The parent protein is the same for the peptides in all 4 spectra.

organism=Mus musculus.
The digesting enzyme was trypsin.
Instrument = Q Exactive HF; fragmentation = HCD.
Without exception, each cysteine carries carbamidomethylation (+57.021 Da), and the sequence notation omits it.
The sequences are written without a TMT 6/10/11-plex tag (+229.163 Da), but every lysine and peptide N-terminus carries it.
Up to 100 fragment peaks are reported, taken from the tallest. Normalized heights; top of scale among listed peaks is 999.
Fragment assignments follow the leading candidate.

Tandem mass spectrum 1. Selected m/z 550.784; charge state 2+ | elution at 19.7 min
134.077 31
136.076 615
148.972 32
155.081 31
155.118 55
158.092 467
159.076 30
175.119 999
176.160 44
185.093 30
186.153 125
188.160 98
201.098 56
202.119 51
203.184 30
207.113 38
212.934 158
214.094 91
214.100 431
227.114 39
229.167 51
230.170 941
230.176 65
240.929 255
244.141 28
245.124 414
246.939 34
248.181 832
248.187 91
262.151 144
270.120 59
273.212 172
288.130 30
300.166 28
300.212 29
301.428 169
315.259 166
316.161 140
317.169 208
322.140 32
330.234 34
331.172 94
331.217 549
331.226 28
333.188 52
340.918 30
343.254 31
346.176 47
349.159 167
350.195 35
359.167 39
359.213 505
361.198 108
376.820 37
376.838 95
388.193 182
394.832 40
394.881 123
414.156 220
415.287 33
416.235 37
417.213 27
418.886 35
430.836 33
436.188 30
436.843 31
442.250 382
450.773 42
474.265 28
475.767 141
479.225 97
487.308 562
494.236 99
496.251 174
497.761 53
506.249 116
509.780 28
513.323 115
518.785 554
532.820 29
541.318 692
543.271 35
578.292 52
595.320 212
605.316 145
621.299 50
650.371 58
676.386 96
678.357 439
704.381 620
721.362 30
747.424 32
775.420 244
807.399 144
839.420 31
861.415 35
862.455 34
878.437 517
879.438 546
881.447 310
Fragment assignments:
y1 +R	175.119
y2 +S	262.151
y3 +A	333.188
y4 +Y	496.251
y5 +V	595.320
b1 +E	359.213
b2 +M(+15.99)	506.249
b3 +V	605.316
b5 +YA	839.420
y1-NH3	158.092
y2-H2O	244.141
y2-NH3	245.124
y3-NH3	316.161
y4-NH3	479.225
y5-NH3	578.292
y6-CH4SO	678.357
b2-CH4SO	442.250
b3-CH4SO	541.318
b4-CH4SO	704.381
b5-CH4SO	775.420
b6-CH4SO	862.455
a1	331.217
parent-CH4SO(2+)	518.785
int. YAS	322.140
Imm-Y	136.076
whole tag	230.170
Top hit: EM(+15.99)VYASR [0.99]

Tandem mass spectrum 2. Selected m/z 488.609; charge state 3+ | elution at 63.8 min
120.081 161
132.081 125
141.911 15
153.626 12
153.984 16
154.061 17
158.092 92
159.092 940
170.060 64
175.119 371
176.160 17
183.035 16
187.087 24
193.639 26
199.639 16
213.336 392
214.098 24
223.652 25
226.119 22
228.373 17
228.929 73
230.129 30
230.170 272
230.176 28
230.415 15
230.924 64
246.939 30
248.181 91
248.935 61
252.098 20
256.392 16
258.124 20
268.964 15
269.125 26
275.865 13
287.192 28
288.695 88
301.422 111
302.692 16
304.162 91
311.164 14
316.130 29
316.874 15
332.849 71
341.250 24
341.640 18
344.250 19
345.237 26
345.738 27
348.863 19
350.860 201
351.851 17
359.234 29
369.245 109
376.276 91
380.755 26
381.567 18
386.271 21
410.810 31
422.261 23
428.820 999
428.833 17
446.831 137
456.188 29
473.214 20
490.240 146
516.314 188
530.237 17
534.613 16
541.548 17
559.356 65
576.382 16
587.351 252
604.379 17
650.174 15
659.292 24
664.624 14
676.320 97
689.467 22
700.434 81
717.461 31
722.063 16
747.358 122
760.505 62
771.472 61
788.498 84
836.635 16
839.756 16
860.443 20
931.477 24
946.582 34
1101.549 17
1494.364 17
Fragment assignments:
y1 +R	175.119
y2 +E	304.162
y3 +W	490.240
y4 +W	676.320
y5 +A	747.358
y6 +L	860.443
y7 +A	931.477
y7(3+)	311.164
b1 +R	386.271
b1(2+)	193.639
b3 +FA	604.379
b3(2+)	302.692
b4 +L	717.461
b4(2+)	359.234
b5 +A	788.498
y1-NH3	158.092
y3-NH3	473.214
y4-NH3	659.292
b2-NH3	516.314
b3-NH3	587.351
b4-NH3	700.434
b5-NH3	771.472
a3	576.382
a4	689.467
a5	760.505
int. AW-CO	230.129
int. AW	258.124
int. WE	316.130
Imm-F	120.081
Imm-W	159.092
whole tag	230.170
Top hit: RFALAWWER [0.99]

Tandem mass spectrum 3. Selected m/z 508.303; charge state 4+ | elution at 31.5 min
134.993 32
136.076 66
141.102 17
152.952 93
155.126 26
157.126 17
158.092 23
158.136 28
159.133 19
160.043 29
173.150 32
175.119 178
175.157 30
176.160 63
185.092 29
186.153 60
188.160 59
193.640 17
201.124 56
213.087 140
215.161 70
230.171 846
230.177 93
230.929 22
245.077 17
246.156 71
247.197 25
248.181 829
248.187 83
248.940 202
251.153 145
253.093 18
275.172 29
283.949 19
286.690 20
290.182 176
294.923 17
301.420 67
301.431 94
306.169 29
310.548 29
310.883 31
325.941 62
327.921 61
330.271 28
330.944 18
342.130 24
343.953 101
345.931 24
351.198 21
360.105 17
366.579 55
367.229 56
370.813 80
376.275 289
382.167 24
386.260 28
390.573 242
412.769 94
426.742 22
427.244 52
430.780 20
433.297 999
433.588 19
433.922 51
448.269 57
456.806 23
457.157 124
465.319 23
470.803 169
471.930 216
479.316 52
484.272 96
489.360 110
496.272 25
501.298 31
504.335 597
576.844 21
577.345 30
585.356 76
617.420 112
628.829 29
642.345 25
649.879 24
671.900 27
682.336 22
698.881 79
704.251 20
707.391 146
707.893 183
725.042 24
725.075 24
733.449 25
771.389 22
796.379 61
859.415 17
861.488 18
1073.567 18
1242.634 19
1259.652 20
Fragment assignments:
y1 +K	376.275
y2 +G	433.297
y3 +A	504.335
y4 +L	617.420
y6 +ED	861.488
y8 +PD	1073.567
b1(2+) +R	193.640
b2 +D	501.298
b2(2+)	251.153
b4(2+) +VK	479.316
b6(2+) +PD	585.356
b6(3+)	390.573
b7(2+) +E	649.879
b7(3+)	433.588
b8(2+) +D	707.391
b8(3+)	471.930
b2-NH3	484.272
b4-NH3(2+)	470.803
b6-NH3(2+)	576.844
b8-NH3(2+)	698.881
int. PDE	342.130
int. DED	360.105
int. PDED	457.157
whole tag	230.171
b8(2+) M+1	707.893
Top hit: RDVKPDEDLAGK [0.99]

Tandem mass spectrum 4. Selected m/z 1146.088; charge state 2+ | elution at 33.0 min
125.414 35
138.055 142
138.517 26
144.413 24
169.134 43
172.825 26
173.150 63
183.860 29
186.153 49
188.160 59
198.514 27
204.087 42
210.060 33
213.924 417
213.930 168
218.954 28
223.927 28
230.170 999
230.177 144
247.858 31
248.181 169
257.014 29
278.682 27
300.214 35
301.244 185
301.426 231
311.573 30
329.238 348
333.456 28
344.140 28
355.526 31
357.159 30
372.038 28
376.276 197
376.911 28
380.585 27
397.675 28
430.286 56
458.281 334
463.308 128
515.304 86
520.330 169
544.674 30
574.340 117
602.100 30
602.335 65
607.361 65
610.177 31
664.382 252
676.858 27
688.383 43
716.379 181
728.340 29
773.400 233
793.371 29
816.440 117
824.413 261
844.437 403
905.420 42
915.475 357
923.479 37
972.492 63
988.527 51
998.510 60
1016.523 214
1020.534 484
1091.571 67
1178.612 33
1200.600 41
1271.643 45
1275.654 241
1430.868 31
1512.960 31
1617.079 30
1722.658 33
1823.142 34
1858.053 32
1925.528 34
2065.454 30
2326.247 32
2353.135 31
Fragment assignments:
y1 +K	376.276
y2 +S	463.308
y3 +G	520.330
y4 +S	607.361
y5 +G	664.382
y6 +C	824.413
y7 +V	923.479
y8 +P	1020.534
y9 +A	1091.571
y10 +S	1178.612
y11 +P	1275.654
b1 +V	329.238
b2 +E	458.281
b3 +G	515.304
b4 +S	602.335
b5 +N	716.379
b6 +G	773.400
b7 +A	844.437
b8 +A	915.475
b9 +T	1016.523
b11 +PS	1200.600
b12 +A	1271.643
b9-H2O	998.510
a1	301.244
a2	430.286
a4	574.340
a5	688.383
a7	816.440
a9	988.527
int. PVC	357.159
whole tag	230.170
Top hit: VEGSNGAATPSAPVCGSGSK [0.99]

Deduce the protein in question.
SRC kinase signaling inhibitor 1 (Srcin1, Q9QWI6).

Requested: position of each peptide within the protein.
RFALAWWER (9-17), EMVYASR (348-354), RDVKPDEDLAGK (440-451), VEGSNGAATPSAPVCGSGSK (667-686).

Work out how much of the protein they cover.
The coverage comes to 48 of 1250 residues, or 4%.